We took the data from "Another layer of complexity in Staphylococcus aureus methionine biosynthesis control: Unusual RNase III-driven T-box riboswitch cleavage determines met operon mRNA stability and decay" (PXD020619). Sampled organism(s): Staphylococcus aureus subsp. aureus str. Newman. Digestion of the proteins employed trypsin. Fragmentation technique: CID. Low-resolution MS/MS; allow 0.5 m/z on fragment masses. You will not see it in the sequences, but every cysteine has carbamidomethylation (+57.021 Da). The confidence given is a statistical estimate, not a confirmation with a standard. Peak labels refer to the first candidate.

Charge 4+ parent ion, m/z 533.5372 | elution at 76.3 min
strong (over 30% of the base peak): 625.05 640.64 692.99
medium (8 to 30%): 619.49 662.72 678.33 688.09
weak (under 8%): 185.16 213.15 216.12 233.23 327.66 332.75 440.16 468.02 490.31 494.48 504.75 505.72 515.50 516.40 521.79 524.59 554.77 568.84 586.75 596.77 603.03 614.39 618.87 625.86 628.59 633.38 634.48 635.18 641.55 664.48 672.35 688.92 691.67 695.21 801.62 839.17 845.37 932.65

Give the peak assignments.
- a2, 185.16
- b2, 213.15
- y16³⁺, 640.64
- y17³⁺, 678.33

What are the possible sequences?
- VLIENEK[Label:13C(6)15N(2)]DHLSAEDVYLK[Label:13C(6)15N(2)]	98%